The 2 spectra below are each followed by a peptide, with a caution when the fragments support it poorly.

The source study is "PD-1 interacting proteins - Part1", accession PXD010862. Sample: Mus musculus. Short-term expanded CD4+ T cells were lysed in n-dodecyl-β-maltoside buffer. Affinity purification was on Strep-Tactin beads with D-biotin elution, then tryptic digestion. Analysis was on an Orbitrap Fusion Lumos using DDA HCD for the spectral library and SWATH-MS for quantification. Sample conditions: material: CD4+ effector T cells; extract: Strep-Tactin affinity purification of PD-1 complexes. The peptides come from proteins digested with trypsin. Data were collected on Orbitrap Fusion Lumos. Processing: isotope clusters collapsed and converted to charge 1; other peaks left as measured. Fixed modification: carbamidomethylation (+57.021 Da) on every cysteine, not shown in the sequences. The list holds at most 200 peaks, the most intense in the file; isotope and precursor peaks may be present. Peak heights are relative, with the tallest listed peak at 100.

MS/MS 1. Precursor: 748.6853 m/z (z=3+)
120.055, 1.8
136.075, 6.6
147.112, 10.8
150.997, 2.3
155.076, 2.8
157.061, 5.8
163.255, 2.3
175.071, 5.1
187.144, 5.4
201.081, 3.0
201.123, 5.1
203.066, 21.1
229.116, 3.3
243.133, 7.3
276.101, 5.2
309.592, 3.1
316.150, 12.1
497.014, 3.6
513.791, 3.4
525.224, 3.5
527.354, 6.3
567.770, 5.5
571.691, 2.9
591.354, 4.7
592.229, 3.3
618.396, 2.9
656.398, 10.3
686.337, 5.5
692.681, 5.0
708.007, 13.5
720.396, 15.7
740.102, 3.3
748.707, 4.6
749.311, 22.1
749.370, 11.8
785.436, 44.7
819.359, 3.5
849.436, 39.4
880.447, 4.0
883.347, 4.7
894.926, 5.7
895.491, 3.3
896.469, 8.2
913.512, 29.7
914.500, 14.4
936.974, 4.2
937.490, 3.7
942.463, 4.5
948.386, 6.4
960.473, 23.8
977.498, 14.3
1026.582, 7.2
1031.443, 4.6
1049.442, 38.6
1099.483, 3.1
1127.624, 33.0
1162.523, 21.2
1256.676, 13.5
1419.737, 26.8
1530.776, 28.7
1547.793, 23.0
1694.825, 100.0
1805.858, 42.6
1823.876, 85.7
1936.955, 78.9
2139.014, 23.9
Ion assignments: -
Putative peptide: not identified

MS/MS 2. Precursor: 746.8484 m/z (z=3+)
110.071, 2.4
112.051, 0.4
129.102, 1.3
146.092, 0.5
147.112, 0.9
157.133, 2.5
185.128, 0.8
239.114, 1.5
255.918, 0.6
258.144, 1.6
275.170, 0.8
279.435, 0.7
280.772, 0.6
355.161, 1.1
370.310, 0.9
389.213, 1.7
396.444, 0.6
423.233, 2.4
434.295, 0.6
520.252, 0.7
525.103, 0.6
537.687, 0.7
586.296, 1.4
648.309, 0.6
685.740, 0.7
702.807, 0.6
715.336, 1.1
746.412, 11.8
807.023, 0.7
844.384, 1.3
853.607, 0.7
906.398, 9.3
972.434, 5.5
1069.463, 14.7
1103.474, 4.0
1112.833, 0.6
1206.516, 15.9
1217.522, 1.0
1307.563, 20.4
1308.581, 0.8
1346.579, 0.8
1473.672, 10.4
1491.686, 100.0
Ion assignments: -
Putative peptide: no confident match